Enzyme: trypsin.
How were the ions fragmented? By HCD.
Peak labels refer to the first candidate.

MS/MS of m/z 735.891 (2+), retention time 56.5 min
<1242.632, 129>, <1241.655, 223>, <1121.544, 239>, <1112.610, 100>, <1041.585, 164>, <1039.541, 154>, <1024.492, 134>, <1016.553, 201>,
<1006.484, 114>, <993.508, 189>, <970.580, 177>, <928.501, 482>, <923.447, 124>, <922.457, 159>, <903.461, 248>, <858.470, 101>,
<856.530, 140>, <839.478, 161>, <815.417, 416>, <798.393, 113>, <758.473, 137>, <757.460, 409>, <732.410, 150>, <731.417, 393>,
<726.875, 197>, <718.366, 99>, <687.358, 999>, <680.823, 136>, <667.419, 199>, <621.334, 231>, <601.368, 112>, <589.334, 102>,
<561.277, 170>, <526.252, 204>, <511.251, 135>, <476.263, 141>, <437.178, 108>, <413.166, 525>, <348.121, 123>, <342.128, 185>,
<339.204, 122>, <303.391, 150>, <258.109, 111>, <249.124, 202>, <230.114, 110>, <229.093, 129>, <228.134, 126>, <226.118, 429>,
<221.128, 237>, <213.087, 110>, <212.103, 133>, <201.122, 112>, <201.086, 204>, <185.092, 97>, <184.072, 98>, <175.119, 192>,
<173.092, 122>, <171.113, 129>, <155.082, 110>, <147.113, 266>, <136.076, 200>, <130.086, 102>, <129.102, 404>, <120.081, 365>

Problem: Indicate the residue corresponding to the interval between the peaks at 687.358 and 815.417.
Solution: Measured gap 128.059 versus residue mass 128.059: a match to glutamine (Q).

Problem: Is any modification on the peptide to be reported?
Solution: No, nothing to report.

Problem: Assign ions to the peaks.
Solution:
| m/z | ion |
|---|---|
| 175.119 | y1 +R |
| 476.263 | y4 +PGF |
| 687.358 | y6 +PN |
| 815.417 | y7 +Q |
| 928.501 | y8 +L |
| 1041.585 | y9 +L |
| 1241.655 | y11 +EA |
| 621.334 | y11^2 |
| 230.114 | b2 +QT |
| 798.393 | y7-17 |
| 212.103 | b2-18 |
| 213.087 | b2-17 |
| 342.128 | b3-17 |
| 413.166 | b4-17 |
| 526.252 | b5-17 |
| 339.204 | internal-LQP |
| 120.081 | imm F |

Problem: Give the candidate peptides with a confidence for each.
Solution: QTEALLQPNPGFR
Reliability: very strong

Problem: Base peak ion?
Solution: m/z 687.358 represents y6, namely the last 6 residues (PNPGFR), charge 1+.

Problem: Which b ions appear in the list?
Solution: b2.